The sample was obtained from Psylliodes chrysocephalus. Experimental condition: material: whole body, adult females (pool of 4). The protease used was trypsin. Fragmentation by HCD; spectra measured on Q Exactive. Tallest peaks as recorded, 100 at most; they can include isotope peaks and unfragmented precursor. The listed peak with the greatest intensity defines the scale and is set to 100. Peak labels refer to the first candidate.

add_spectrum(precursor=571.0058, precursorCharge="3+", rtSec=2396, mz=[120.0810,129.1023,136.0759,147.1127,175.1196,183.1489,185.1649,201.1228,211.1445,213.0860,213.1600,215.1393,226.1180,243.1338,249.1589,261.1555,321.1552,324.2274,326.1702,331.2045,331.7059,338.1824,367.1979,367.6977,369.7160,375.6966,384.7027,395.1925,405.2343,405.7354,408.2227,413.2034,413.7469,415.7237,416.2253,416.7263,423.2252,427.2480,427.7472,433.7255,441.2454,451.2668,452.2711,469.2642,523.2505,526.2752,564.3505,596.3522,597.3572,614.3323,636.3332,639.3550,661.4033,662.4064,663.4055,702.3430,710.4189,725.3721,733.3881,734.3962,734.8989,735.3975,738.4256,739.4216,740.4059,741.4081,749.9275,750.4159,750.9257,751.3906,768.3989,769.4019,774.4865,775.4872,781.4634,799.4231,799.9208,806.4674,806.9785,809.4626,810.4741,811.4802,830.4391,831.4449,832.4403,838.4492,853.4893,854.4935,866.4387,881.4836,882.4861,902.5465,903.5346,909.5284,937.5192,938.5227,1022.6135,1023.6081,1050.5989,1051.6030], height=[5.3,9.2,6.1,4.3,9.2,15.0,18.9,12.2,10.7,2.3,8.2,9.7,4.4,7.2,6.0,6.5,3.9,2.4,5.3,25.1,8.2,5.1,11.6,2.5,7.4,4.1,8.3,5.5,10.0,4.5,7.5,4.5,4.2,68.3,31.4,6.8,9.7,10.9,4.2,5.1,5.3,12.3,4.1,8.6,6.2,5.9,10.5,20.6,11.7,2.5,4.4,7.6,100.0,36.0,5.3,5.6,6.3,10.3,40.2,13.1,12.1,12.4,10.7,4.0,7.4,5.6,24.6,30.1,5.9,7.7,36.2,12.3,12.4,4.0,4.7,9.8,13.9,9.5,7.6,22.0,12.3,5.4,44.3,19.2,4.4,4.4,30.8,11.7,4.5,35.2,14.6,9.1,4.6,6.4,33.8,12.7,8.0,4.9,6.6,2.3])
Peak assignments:
y1 +R 175.1196
y2 +Y 338.1824
y3 +I 451.2668
y4 +I 564.3505
y5 +P 661.4033
y5^2 331.2045
y6 +L 774.4865
y7 +Q 902.5465
y13^2 749.9275
y14^2 +L 806.4674
b2 +VL 213.1600
b7 738.4256
b7^2 369.7160
b8 +A 809.4626
b8^2 405.2343
b9 +Q 937.5192
b9^2 469.2642
b10 +L 1050.5989
y2-17 321.1552
a2 185.1649
a8 781.4634
a9 909.5284
a10 1022.6135
internal LPI 324.2274
Imm-Y 136.0759
y5^2 M+1 331.7059
b8^2 M+1 405.7354
y3 M+1 452.2711
y5 M+1 662.4064
y5 M+2 663.4055
y6 M+1 775.4872
b9 M+1 938.5227
a10 M+1 1023.6081
b10 M+1 1051.6030
Top candidate: VLSRPNAAQLPIIYR
How sure: near certain
Mods: none
Molecular formula: C78H131N23O20
Intensity explained: 37%
Protein match: Prohibitin (PSYICH_LOCUS3127, A0A9P0CH14)
Species: Psylliodes chrysocephalus
Probably mixed in: IEGRPGASLPPLDFNK, charge 3, m/z 570.98; its peaks: y1 147.1127, b2 243.1338, y2 261.1555, y3 408.2227, y4 523.2505, y5 636.3332, y6 733.3881, b8 768.3989, y7 830.4391, b9 881.4836